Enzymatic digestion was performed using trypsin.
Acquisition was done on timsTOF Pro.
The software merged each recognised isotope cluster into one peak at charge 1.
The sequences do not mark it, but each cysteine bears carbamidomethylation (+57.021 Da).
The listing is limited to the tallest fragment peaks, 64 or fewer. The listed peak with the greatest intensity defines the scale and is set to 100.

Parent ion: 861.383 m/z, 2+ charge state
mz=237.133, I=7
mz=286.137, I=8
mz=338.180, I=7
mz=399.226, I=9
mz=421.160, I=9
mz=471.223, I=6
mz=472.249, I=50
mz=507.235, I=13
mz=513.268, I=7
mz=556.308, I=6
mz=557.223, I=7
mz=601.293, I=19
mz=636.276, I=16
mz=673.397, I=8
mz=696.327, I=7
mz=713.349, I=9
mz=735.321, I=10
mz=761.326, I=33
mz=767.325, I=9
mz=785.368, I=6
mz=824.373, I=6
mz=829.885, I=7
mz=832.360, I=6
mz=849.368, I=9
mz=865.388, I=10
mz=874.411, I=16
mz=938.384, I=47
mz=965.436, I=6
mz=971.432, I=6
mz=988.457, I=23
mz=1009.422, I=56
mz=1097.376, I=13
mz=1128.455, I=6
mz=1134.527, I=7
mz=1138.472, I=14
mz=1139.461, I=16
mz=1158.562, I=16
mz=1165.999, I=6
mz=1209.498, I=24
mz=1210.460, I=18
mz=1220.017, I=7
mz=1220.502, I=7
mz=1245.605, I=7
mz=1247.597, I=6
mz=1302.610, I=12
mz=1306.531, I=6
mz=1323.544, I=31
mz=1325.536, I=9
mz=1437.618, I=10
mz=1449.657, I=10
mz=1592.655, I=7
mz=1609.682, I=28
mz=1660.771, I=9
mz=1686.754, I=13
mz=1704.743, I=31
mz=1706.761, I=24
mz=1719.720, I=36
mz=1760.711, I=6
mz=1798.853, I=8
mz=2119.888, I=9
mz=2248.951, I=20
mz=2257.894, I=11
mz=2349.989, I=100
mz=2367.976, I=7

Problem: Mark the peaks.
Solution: b3 = 286.137, b4 = 399.226, y4 = 507.235, b5 = 513.268, y5 = 636.276, b7-NH3 = 696.327, b7 = 713.349, y6 = 767.325, b9-NH3 = 824.373, y8 = 938.384, y9 = 1009.422, y10 = 1138.472, y11 = 1209.498, y12-NH3 = 1306.531, y12 = 1323.544

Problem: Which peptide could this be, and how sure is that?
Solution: GVEINAEAGNMEATCR (high)

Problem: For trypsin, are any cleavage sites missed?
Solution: None present.